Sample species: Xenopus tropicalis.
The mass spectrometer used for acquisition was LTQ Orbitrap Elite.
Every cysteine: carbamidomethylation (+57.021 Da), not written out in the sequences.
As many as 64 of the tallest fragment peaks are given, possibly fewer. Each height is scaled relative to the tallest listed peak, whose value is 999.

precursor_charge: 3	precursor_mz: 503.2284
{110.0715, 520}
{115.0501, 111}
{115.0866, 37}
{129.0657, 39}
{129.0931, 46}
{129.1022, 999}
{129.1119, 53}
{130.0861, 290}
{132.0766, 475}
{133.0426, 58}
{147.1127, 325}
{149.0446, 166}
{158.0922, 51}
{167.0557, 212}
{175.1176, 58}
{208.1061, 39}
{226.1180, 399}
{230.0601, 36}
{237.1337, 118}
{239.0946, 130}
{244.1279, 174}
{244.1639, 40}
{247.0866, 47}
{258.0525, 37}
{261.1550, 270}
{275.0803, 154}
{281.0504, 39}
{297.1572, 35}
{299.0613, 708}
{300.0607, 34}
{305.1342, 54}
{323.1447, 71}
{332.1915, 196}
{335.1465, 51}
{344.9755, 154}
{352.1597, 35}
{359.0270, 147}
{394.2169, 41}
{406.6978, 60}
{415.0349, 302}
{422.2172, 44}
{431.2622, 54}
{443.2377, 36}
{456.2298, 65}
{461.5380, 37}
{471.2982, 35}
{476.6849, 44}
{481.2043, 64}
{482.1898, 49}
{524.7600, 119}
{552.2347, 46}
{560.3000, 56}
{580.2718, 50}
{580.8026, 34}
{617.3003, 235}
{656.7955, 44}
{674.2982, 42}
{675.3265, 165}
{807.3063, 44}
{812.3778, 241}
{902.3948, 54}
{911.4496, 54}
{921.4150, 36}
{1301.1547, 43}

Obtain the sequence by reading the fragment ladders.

For precursor m/z 503.2284 and charge 3+: neutral mass 1506.663 Da.

Reading from the C-terminal end, the y series starts at water plus a proton (19.018):
y1 147.1127: +128.0949 = K
y2 261.1550: +114.0423 = N
y3 332.1915: +71.0365 = A
y4 431.2622: +99.0707 = V
y5 560.3000: +129.0378 = E
y6 675.3265: +115.0265 = D
y7 812.3778: +137.0513 = H
y8 911.4496: +99.0718 = V
Step from the last y ion to MH+: 596.22 = a stretch that the mass alone does not identify

Together the steps give [596.22 Da]VHDEVANK, with each open stretch written as its mass.

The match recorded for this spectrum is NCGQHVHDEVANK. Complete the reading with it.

596.22 Da is NC(cam)GQH, whose residues add up to 596.213.
Peptide mass: 1506.663 Da (calculated).

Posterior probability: 99%
Fragment assignments:
110.0715  immonium H
129.1022  y1-H2O
130.0861  y1-NH3
133.0426  immonium C(cam)
147.1127  y1
244.1279  y2-NH3
247.0866  a2
258.0525  b2-NH3
261.1550  y2
275.0803  b2
323.1447  internal GQH
332.1915  y3
352.1597  internal VHD
406.6978  y7++
422.2172  internal GQHV
431.2622  y4
456.2298  y8++
481.2043  internal VHDE
524.7600  y9++
560.3000  y5
580.2718  y10-NH3++
617.3003  y11++
675.3265  y6
812.3778  y7
911.4496  y8